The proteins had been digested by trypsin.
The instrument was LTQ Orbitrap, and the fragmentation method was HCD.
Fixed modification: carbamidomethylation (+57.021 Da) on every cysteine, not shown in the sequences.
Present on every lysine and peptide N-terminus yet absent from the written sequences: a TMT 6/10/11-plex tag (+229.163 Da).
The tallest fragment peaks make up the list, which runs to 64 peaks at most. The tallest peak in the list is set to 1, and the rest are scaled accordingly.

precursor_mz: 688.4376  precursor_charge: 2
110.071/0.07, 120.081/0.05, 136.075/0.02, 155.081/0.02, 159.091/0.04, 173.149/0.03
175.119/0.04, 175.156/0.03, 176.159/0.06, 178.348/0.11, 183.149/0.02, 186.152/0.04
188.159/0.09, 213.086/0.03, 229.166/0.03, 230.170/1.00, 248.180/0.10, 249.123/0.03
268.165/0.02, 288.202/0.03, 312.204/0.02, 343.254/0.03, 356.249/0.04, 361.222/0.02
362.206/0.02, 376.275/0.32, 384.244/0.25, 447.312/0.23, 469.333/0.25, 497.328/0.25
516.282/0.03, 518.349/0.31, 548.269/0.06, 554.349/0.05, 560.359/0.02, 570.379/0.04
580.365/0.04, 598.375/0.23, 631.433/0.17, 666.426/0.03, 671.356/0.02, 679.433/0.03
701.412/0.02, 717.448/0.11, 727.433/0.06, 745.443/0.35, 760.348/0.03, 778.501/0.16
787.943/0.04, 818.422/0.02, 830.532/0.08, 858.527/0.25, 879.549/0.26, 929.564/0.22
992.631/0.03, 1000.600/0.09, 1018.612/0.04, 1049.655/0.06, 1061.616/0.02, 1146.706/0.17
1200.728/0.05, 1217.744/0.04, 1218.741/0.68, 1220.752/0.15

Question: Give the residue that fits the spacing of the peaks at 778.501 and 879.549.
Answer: The interval measures 101.048 and matches threonine (T), residue mass 101.048.

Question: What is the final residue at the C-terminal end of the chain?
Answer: Lysine, symbol K.

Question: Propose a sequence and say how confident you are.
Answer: PGITFIAAK
Confidence: 0.99

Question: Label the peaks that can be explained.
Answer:
intact tag	230.170
b5	745.443
y1	376.275
y3	518.349
y6	879.549
b2	384.244
b6	858.527
b3	497.328
a3	469.333
y2	447.312
b4	598.375
b7	929.564
y4	631.433
y5	778.501
a5	717.448
b8	1000.600
a6	830.532
b5-H2O	727.433
y8	1049.655
imm F	120.081
b4-H2O	580.365
a2	356.249
a4	570.379
y7	992.631
prec-H2O^2	679.433
internal TF	249.123
internal ITF	362.206

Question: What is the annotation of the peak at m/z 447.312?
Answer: Identity of m/z 447.312: y2 - the last 2 residues (AK), charge 1+.

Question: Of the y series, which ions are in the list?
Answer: y1, y2, y3, y4, y5, y6, y7 and y8.